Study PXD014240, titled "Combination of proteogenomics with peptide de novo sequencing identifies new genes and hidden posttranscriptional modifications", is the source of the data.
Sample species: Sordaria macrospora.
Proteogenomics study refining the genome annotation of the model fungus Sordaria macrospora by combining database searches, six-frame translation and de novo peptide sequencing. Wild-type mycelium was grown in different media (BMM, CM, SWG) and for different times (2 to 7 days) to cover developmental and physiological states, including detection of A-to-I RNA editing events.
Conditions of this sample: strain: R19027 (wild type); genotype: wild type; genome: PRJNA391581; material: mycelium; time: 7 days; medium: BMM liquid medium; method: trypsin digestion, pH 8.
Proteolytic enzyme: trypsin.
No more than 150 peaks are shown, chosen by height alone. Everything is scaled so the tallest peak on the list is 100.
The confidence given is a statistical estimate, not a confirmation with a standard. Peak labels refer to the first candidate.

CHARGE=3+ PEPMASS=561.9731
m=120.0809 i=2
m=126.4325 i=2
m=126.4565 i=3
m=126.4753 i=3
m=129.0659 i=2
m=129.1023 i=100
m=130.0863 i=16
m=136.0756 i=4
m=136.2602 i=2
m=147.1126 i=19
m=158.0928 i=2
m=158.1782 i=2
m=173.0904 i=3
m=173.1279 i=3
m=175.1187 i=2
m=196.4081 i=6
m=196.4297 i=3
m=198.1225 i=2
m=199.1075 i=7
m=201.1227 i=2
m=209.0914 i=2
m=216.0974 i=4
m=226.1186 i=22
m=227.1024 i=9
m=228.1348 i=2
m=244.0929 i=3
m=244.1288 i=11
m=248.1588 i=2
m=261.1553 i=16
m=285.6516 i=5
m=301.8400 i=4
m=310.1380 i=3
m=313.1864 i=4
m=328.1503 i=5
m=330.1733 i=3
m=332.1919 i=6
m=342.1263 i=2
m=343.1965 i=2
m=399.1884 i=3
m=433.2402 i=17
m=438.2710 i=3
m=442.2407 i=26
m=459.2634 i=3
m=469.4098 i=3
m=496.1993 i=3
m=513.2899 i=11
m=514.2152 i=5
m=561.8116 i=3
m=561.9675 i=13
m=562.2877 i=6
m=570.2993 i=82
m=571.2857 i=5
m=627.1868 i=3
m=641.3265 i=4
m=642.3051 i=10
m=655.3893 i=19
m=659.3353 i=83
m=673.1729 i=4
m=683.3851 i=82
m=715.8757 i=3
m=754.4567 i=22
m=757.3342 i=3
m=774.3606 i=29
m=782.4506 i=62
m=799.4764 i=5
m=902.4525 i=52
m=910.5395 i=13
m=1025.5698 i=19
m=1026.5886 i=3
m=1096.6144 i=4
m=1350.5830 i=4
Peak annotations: y1-H2O = 129.1023; y1-NH3 = 130.0863; y1 = 147.1126; TA internal = 173.0904; PE-CO internal = 199.1075; PE-H2O internal = 209.0914; DQ-CO internal = 216.0974; PE internal = 227.1024; DQ internal = 244.0929; y2-NH3 = 244.1288; y2 = 261.1553; b5^2 = 285.6516; PET-H2O internal = 310.1380; PET internal = 328.1503; y6^2 = 330.1733; y3 = 332.1919; DPE internal = 342.1263; VKD internal = 343.1965; PETA internal = 399.1884; y4 = 433.2402; b4 = 442.2407; b9^2 = 513.2899; parent^3 = 561.9675; b5 = 570.2993; y6-H2O = 641.3265; y6-NH3 = 642.3051; a6 = 655.3893; y6 = 659.3353; b6 = 683.3851; a7 = 754.4567; y7-NH3 = 757.3342; y7 = 774.3606; b7 = 782.4506; y8 = 902.4525; b8 = 910.5395; b9 = 1025.5698
Call: ARVDQIVKDPETANK
P(correct): 99%
PTMs: none
Chemical formula: C71H122N22O25
Theoretical neutral mass: 1682.8951 Da
Share of listed intensity explained: 86%
Bonds covered: 10 of 14
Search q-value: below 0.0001
Protein's organism: Sordaria macrospora
Precursor neutral mass: 1682.897 Da
Order not shown by the fragments: A1-D4, P10-E11